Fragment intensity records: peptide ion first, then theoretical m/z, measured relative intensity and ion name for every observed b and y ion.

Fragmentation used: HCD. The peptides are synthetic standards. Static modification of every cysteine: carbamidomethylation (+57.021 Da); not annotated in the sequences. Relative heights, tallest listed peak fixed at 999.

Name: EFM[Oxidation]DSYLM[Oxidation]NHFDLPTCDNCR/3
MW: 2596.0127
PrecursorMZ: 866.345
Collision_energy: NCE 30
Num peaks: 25
175.119 86 y1
277.118 80 b2
335.150 42 y2
424.154 59 b3
449.193 231 y3
461.679 317 y7^2+
518.221 42 y8^2+
564.219 90 y4
717.798 77 y11^2+
724.250 162 y5
774.820 98 y12^2+
825.298 175 y6
848.337 169 y13^2+
904.879 214 y14^2+
922.351 999 y7
937.392 51 b15^2+
986.411 173 y15^2+
1029.927 195 y16^2+
1035.435 296 y8
1087.440 218 y17^2+
1150.462 236 y9
1160.958 51 y18^2+
1297.530 186 y10
1434.589 41 y11
1548.632 41 y12

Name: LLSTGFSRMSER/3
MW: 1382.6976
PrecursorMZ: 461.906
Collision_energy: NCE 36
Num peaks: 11
175.119 387 y1
227.175 106 b2
304.162 27 y2
383.187 16 y6^2+
391.194 79 y3
456.721 15 y7^2+
485.232 101 y8^2+
522.234 132 y4
535.756 113 y9^2+
579.272 999 y10^2+
635.814 316 y11^2+

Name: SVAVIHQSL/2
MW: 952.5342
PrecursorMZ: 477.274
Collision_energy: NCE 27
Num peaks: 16
110.071 42 H immonium
132.102 63 y1
187.108 577 b2
219.134 24 y2
258.145 230 b3
347.193 62 y3
357.213 44 b4
384.224 13 y7^2+
433.758 8 y8^2+
484.251 304 y4
597.336 254 y5
696.404 173 y6
735.415 16 b7
767.441 999 y7
822.447 23 b8
866.509 8 y8

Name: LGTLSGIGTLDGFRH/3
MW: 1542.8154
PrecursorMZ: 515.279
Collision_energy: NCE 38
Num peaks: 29
156.077 372 y1
171.113 444 b2
230.127 22 y3^2+
258.638 159 y4^2+
272.160 325 b3
312.178 131 y2
316.151 79 y5^2+
372.693 91 y6^2+
385.245 15 b4
423.217 45 y7^2+
451.728 122 y8^2+
459.246 70 y3
472.277 16 b5
508.270 36 y9^2+
516.268 999 y4
529.298 38 b6
536.780 37 y10^2+
580.296 57 y11^2+
631.295 721 y5
636.838 6 y12^2+
642.382 6 b7
687.362 6 y13^2+
744.379 296 y6
845.426 129 y7
902.448 588 y8
1015.532 53 y9
1072.553 101 y10
1159.585 133 y11
1272.670 10 y12

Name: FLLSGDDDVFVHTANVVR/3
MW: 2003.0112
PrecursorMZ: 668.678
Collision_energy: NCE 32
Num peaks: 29
175.119 171 y1
261.160 999 b2
274.187 61 y2
373.256 27 y3
374.244 62 b3
398.725 119 y7^2+
448.259 48 y8^2+
461.276 24 b4
487.299 76 y4
521.793 132 y9^2+
558.336 174 y5
571.327 131 y10^2+
628.841 95 y11^2+
659.383 434 y6
686.354 105 y12^2+
743.868 80 y13^2+
772.379 314 y14^2+
796.442 884 y7
815.895 717 y15^2+
816.389 711 b15^2+
872.437 533 y16^2+
895.511 392 y8
928.979 29 y17^2+
1042.579 476 y9
1141.648 61 y10
1256.675 32 y11
1371.702 15 y12
1486.729 6 y13
1543.750 16 y14

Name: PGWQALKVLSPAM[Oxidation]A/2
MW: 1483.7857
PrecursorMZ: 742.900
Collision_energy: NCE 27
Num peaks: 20
237.090 453 y2
308.127 89 y3
341.161 156 b3
405.180 999 y4
469.219 225 b4
492.212 551 y5
605.296 67 y6
624.859 164 b12^2+
653.341 283 b6
698.376 315 b13^2+
704.365 96 y7
781.436 177 b7
832.460 131 y8
880.504 201 b8
945.544 131 y9
993.588 400 b9
1016.581 125 y10
1080.620 638 b10
1248.710 201 b12
1387.740 93 y13

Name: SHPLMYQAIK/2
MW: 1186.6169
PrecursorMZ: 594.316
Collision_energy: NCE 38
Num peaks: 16
147.113 94 y1
225.098 999 b2
260.197 48 y2
322.151 26 b3
331.234 63 y3
435.235 23 b4
459.293 68 y4
482.270 17 y8^2+
566.276 48 b5
622.356 95 y5
729.339 35 b6
753.396 93 y6
857.397 22 b7
866.480 53 y7
928.435 17 b8
963.533 247 y8

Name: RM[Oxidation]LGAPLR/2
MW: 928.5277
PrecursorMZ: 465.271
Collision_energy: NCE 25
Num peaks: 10
175.119 999 y1
304.144 35 b2
321.673 129 b6^2+
385.256 46 y3
387.221 28 y7^2+
513.314 75 y5
545.286 393 b5
626.398 106 y6
755.423 544 b7
773.434 199 y7

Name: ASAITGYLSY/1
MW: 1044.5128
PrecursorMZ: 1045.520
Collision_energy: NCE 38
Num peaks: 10
159.076 856 b2
182.081 414 y1
230.114 999 b3
269.113 806 y2
343.198 636 b4
382.197 95 y3
444.245 193 b5
501.267 326 b6
545.261 71 y4
664.330 157 b7

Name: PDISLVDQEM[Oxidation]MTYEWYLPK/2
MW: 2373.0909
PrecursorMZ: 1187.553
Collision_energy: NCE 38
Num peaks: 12
147.113 156 y1
213.087 999 b2
244.166 560 y2
326.171 369 b3
357.250 63 y3
413.203 332 b4
520.313 52 y4
526.287 161 b5
625.356 51 b6
706.392 49 y5
740.383 45 b7
835.435 46 y6

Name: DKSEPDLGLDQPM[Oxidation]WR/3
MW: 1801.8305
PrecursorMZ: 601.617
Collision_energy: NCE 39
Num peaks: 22
175.119 689 y1
244.129 203 b2
303.147 268 y4^2+
331.161 72 b3
336.645 25 b6^2+
361.198 283 y2
367.176 24 y5^2+
393.187 80 b7^2+
460.204 301 b4
508.234 142 y3
557.257 62 b5
605.286 999 y4
672.284 474 b6
733.345 193 y5
780.362 44 y13^2+
785.368 211 b7
842.389 252 b8
848.372 219 y6
955.473 80 b9
961.456 29 y7
1018.477 38 y8
1070.500 39 b10

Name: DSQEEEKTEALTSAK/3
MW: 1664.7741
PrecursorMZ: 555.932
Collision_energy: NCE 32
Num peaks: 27
147.113 405 y1
203.066 491 b2
218.150 294 y2
260.160 19 y5^2+
295.679 13 y6^2+
305.182 490 y3
331.125 113 b3
406.230 912 y4
410.724 50 y8^2+
460.167 117 b4
474.772 283 y9^2+
519.314 477 y5
539.293 235 y10^2+
590.351 999 y6
603.814 297 y11^2+
668.336 811 y12^2+
718.253 27 b6
719.393 569 y7
732.365 230 y13^2+
775.881 103 y14^2+
820.441 879 y8
947.395 62 b8
948.536 181 y9
1076.438 26 b9
1077.579 100 y10
1147.475 23 b10
1206.621 29 y11

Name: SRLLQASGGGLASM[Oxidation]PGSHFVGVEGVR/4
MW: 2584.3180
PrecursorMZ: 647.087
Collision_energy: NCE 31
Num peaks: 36
175.119 134 y1
244.140 70 b2
299.687 37 b5^2+
331.209 70 y3
378.722 69 b7^2+
460.251 40 y4
464.254 64 b10^2+
470.309 176 b4
500.272 48 y9^2+
572.299 63 y11^2+
598.367 220 b5
616.341 202 y6
620.825 999 y12^2+
624.312 49 b19^3+
669.404 221 b6
673.348 57 b14^2+
694.343 182 y13^2+
715.410 137 y7
737.859 355 y14^2+
756.436 168 b7
773.378 748 y15^2+
781.402 48 y24^3+
804.409 208 b25^3+
813.458 116 b8
829.920 104 y16^2+
858.430 156 y17^2+
862.478 144 y8
870.479 125 b9
886.941 55 y18^2+
915.452 144 y19^2+
927.501 494 b10
985.499 49 b20^2+
994.486 47 y21^2+
999.537 102 y9
1040.585 87 b11
1240.643 276 y12